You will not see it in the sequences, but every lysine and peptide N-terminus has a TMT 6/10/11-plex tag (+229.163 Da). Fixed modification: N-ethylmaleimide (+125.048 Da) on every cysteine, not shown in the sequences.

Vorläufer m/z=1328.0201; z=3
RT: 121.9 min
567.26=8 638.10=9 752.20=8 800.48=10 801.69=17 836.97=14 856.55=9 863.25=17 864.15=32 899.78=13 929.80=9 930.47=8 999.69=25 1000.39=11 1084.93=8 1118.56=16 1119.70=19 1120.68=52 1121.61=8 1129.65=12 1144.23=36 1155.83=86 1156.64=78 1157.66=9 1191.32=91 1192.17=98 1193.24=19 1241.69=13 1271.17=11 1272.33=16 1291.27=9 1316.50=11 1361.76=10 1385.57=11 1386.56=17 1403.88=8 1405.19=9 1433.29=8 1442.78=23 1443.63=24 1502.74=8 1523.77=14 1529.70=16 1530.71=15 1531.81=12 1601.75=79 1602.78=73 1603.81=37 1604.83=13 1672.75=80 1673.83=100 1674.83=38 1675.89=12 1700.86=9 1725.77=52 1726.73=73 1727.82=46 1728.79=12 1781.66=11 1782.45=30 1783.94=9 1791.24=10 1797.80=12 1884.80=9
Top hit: LASPSGSTSSGLEVVAPEVTSAPVSGPGILDDSATICR
Estimated confidence: fairly confident
Mods: only the fixed ones | Formula: C167[13C]4H282N43[15N]O62S | Bonds covered: 10 of 37 | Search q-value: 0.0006 | From protein: Transcription intermediary factor 1-beta (Trim28, Q62318) | Location: 592-629 | Protein's organism: Mus musculus | Order not shown by the fragments: L1-T8, S9-V14, P17-V19, T20-A22, P23-V24, P27-I29, L30-R38
Matched peaks: {"1673.83": "b16 13C", "1191.32": "y23 2+", "1155.83": "y22 2+", "1672.75": "b16", "1601.75": "b15", "1602.78": "b15 13C", "1725.77": "y16", "999.69": "b19 2+", "1443.63": "y13 13C", "1442.78": "y13", "1118.56": "y9", "1529.70": "y14", "1530.71": "y14 13C", "1385.57": "y12", "930.47": "b8", "1502.74": "b14"}

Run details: In terms of species, the sample is from Mus musculus. Digestion protease: trypsin. These are CID spectra acquired on LTQ Orbitrap Velos. MS2 resolution: low (0.5 m/z tolerance).